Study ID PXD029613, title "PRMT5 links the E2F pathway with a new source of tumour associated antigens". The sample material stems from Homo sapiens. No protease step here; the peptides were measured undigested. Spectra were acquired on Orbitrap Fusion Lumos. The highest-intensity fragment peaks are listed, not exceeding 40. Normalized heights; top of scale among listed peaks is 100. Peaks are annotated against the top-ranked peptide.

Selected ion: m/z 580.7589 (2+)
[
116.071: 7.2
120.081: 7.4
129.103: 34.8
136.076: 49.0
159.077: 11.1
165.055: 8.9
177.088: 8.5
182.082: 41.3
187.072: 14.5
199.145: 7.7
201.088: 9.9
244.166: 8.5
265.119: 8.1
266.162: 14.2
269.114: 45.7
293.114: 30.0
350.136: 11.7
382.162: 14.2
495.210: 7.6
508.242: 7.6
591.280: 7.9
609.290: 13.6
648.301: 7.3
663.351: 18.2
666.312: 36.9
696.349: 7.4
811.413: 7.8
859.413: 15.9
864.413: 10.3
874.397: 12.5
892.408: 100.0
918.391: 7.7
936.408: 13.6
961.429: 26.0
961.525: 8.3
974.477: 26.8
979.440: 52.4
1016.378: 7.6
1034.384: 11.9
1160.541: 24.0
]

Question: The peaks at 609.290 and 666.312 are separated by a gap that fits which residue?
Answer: The gap comes to 57.022. The residue that fits is glycine (G), residue mass 57.021.

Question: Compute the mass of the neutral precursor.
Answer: Neutral mass = 2 × (m/z − 1.00728) = 1159.503 Da.

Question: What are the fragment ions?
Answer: 182.082 y1 | 269.114 y2 | 495.210 y4 | 508.242 b4 | 609.290 b5 | 666.312 b6 | 892.408 b8 | 979.440 b9 | 591.280 b5-H2O | 648.301 b6-H2O | 874.397 b8-H2O | 961.429 b9-H2O | 864.413 a8 | 159.077 internal TG | 265.119 internal YT | 136.076 immonium Y

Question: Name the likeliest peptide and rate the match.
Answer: KTDYTGPESY 0.99

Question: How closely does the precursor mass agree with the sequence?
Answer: m/z calculated: 580.7589. Resulting error: -0.1 ppm.

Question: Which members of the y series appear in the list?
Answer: y1, y2 and y4.